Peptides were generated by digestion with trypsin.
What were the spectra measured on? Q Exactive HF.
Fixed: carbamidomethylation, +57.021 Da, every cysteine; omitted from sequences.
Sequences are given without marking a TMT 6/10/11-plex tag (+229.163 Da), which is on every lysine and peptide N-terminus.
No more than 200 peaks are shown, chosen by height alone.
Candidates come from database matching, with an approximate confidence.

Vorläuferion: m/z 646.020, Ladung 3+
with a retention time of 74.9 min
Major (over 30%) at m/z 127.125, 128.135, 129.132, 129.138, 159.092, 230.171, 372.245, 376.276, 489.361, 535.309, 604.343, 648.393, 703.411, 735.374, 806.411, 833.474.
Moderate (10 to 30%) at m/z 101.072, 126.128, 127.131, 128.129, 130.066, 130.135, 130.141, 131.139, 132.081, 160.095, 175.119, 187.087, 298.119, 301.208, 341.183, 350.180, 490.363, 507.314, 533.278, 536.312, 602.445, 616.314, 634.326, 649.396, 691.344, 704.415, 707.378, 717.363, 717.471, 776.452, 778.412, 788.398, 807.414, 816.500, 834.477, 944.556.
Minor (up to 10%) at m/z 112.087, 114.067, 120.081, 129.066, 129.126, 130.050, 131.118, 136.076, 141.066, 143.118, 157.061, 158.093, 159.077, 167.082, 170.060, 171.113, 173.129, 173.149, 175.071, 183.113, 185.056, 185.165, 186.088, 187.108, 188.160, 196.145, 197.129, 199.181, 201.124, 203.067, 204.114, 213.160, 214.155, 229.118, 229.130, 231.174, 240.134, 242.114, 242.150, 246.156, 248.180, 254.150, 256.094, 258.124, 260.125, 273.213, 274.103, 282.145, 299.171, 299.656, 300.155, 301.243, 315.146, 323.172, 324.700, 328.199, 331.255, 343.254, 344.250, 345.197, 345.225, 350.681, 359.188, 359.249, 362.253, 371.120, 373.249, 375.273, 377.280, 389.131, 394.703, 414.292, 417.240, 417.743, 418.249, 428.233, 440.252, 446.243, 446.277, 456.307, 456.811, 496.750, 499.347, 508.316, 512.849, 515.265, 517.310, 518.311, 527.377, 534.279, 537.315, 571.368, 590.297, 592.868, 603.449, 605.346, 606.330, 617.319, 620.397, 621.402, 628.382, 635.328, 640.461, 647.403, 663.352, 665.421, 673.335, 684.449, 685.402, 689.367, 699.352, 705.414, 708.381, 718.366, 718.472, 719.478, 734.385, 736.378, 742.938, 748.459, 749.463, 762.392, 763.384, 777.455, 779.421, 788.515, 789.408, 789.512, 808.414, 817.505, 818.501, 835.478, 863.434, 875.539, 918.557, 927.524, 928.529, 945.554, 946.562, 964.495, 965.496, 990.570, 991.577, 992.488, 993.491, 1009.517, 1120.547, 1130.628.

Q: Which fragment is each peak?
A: 101.072 (Imm-Q), 112.087 (Imm-R-NH3), 126.128 (reporter ion), 127.125 (reporter ion), 127.131 (reporter ion), 128.129 (reporter ion), 128.135 (reporter ion), 129.126 (reporter ion), 129.132 (reporter ion), 129.138 (reporter ion), 130.135 (reporter ion), 130.141 (reporter ion), 131.139 (reporter ion), 158.093 (y1-NH3), 159.092 (Imm-W), 160.095 (Imm-W M+1), 175.119 (y1), 229.130 (y2-NH3), 230.171 (intact tag), 231.174 (intact tag M+1), 242.114 (internal-SAT-H2O), 246.156 (y2), 260.125 (internal-SAT), 328.199 (y3-NH3), 345.197 (b1), 345.225 (y3), 418.249 (a2), 428.233 (b2-H2O), 446.243 (b2), 446.277 (y4), 515.265 (b3-H2O), 517.310 (y5), 518.311 (y5 M+1), 533.278 (b3), 534.279 (b3 M+1), 604.343 (y6), 605.346 (y6 M+1), 606.330 (a4), 616.314 (b4-H2O), 617.319 (b4-H2O M+1), 634.326 (b4), 635.328 (b4 M+1), 685.402 (y7-H2O), 703.411 (y7), 704.415 (y7 M+1), 705.414 (y7 M+2), 707.378 (a5), 708.381 (a5 M+1), 717.363 (b5-H2O), 718.366 (b5-H2O M+1), 735.374 (b5), 736.378 (b5 M+1), 778.412 (a6), 779.421 (a6 M+1), 788.398 (b6-H2O), 789.408 (b6-H2O M+1), 806.411 (b6), 807.414 (b6 M+1), 808.414 (b6 M+2), 816.500 (y8), 817.505 (y8 M+1), 818.501 (y8 M+2), 927.524 (y9-NH3), 928.529 (y9-NH3 M+1), 944.556 (y9), 945.554 (y9 M+1), 946.562 (y9 M+2), 964.495 (a7), 965.496 (a7 M+1), 992.488 (b7), 993.491 (b7 M+1), 1120.547 (b8), 1130.628 (y10)

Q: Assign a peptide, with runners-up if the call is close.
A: DTSTTAWQIVSATVAR
Match confidence: 0.99

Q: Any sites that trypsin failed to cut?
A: No.

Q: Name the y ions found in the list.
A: y1, y2, y3, y4, y5, y6, y7, y8, y9 and y10.

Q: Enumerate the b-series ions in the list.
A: b1, b2, b3, b4, b5, b6, b7 and b8.